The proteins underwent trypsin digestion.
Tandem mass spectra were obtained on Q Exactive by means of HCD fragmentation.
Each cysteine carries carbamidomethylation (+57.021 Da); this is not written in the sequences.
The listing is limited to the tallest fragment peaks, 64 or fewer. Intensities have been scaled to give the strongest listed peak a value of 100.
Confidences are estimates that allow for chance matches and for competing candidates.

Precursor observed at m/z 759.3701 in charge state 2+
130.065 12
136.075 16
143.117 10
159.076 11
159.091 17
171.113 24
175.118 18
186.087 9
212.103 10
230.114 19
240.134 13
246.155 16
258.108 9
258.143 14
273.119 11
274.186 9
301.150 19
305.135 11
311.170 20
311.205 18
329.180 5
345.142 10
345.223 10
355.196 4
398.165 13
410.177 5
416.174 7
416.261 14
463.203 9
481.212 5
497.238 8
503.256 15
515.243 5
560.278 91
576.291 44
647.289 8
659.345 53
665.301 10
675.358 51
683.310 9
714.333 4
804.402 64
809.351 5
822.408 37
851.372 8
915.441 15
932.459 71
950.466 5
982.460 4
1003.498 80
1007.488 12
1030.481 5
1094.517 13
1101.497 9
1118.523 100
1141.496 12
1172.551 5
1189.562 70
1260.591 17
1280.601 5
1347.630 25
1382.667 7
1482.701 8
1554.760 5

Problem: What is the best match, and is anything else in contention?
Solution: VASAADAQEVCAAVR, 0.99

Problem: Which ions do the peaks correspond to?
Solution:
143.12 → a2
159.08 → internal AS
171.11 → b2
175.12 → y1
212.10 → internal ASA-H2O
230.11 → internal ASA
240.13 → b3-H2O
258.11 → internal QE
258.14 → b3
274.19 → y2
301.15 → internal ASAA
311.17 → b4-H2O
329.18 → b4
345.14 → internal SAAD
345.22 → y3
416.26 → y4
497.24 → b6-H2O
515.24 → b6
576.29 → y5
675.36 → y6
714.33 → b8
804.40 → y7
915.44 → y8-NH3
932.46 → y8
1003.50 → y9
1101.50 → y10-NH3
1118.52 → y10
1189.56 → y11
1260.59 → y12
1347.63 → y13